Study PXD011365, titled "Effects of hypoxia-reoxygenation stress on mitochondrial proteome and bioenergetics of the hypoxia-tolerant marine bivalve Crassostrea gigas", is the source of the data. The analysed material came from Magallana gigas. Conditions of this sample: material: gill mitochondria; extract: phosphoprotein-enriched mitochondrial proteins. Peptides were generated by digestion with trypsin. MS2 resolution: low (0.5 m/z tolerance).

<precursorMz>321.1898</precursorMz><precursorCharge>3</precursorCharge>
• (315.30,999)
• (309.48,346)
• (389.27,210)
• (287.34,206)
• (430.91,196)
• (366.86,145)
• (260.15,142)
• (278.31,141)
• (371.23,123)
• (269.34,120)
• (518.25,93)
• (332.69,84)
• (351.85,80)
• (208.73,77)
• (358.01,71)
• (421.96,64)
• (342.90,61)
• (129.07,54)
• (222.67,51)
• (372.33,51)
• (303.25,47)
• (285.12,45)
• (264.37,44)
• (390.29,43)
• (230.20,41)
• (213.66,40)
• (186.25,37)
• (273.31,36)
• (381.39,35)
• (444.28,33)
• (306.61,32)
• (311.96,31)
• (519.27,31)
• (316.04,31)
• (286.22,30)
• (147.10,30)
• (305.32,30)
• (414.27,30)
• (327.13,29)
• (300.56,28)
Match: TKITEELK - confident
Share of listed intensity explained: 38%
Protein match: 14-3-3 protein zeta (CGI_10014966, K1P9N7)
Residues: 86-93
Organism: Magallana gigas
Fragment annotation:
y1 147.10
b2 230.20
y2 260.15
b5-18(2+) 278.31
b5(2+) 287.34
b6(2+) 351.85
y6(2+) 366.86
y3-18 371.23
y3 389.27
y3 13C 390.29
y7(2+) 430.91
b4 444.28
y4 518.25
y4 13C 519.27